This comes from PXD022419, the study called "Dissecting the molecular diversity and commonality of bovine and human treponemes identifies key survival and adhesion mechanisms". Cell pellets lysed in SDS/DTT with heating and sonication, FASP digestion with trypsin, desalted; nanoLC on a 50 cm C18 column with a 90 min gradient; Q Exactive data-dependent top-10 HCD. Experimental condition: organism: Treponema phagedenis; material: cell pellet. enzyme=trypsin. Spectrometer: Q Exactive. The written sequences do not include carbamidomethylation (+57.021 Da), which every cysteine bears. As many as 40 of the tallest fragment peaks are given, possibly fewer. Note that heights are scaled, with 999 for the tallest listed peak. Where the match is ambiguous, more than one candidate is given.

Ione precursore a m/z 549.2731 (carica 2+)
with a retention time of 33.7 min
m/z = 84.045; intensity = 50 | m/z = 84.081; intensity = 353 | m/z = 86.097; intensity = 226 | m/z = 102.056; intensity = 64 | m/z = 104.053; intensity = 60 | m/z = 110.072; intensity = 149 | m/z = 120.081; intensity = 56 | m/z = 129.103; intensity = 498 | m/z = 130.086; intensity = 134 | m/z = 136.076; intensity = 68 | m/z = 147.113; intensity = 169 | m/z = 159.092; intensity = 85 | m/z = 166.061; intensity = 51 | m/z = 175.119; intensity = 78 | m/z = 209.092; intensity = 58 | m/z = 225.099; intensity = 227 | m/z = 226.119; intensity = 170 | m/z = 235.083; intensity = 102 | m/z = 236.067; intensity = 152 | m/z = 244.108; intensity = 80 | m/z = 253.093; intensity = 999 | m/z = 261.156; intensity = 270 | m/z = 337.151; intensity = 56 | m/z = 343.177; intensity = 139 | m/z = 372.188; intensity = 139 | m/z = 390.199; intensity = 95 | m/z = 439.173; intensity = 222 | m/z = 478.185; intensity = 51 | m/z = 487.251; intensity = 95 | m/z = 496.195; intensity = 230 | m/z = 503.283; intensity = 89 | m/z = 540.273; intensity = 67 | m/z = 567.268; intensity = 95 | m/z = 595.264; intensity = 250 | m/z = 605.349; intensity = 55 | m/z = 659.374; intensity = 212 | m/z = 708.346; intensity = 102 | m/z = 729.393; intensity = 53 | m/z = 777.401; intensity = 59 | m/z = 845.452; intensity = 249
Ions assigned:
ion	m/z
b2	253.093
y1-18	129.103
immonium K-17	84.081
y2	261.156
b5	595.264
y7	845.452
b4	496.195
a2	225.099
immonium L/I	86.097
b3	439.173
y6	659.374
y1	147.113
immonium H	110.072
WGV internal	343.177
y3-18	372.188
y1-17	130.086
b6	708.346
b2-18	235.083
y3	390.199
a5	567.268
y4	503.283
immonium W	159.092
WG internal	244.108
p-18^2	540.273
immonium E	102.056
b4-18	478.185
immonium E-18	84.045
Proposed peptide: DHWGVIENK
Confidence in the match: 99%
Calculated monoisotopic mass: 1096.5302 Da | Source protein: NYN domain-containing protein (FUT82_03675, A0A0B7GZI4) | Protein positions: 251-259 | Order not shown by the fragments: D1-H2